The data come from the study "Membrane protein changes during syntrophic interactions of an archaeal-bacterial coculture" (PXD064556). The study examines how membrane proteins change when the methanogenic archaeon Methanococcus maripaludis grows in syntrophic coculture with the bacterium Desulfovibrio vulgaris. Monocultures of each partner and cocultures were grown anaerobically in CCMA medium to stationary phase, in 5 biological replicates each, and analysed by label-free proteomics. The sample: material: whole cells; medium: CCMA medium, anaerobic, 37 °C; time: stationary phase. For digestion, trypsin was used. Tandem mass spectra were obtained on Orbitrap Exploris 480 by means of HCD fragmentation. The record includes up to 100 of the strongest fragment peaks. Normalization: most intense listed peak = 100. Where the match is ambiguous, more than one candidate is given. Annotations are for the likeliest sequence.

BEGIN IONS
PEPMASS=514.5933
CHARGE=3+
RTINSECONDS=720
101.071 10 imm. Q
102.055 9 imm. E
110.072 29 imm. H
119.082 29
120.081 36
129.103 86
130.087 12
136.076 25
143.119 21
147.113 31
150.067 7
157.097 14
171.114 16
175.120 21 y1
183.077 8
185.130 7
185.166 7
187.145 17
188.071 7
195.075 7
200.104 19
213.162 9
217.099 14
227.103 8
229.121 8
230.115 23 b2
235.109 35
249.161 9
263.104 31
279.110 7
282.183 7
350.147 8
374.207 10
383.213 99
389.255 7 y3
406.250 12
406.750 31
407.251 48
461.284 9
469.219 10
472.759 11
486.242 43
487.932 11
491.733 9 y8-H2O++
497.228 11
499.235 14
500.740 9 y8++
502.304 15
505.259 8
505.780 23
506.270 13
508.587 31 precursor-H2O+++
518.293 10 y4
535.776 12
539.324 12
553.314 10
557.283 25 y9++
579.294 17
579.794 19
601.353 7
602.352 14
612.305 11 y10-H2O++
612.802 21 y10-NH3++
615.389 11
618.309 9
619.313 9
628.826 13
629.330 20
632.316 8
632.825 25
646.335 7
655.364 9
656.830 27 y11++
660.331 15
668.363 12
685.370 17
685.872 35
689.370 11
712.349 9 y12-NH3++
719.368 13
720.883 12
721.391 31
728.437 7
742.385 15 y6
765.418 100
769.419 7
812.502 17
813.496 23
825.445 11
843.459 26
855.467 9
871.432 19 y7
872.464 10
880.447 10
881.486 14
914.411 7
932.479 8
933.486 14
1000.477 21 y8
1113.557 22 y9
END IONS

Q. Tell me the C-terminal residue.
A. Residue: arginine (R).

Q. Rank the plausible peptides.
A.
#1 TQAQLEESHETLR: 0.99

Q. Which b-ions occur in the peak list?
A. b2.